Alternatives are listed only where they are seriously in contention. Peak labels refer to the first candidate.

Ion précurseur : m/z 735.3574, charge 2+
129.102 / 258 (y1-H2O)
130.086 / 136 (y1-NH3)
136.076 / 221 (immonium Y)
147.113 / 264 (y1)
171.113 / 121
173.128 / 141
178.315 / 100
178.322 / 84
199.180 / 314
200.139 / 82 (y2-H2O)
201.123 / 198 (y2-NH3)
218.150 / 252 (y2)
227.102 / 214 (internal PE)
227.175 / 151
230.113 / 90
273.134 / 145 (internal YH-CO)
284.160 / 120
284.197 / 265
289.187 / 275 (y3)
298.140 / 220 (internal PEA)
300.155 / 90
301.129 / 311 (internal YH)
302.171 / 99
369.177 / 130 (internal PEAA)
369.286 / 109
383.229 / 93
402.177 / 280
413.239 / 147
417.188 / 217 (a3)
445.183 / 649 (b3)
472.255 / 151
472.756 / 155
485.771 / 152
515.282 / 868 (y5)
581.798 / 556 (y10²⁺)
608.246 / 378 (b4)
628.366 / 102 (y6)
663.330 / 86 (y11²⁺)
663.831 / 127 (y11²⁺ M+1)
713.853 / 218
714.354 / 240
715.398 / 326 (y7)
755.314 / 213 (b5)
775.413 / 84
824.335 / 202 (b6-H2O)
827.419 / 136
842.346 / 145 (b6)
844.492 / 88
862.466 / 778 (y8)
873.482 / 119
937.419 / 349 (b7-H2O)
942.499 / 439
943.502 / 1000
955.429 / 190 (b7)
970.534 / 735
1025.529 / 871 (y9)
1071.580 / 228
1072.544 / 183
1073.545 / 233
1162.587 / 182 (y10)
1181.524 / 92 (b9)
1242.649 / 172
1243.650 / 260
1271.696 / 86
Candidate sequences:
* (carb)-TYHYFSLPEAAK 0.90
Modifications: carbamylation on the N-terminus | Molecular formula: C69H96N16O20 | Precursor mass error: +1.1 ppm | Bonds covered: 10 of 11 | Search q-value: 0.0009

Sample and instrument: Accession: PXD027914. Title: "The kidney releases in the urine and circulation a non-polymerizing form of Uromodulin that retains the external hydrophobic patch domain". Sample conditions: organism: Homo sapiens; method: Orbitrap Fusion Lumos, trypsin digest, EThcD. Protease: trypsin. Precursor fragmentation: HCD.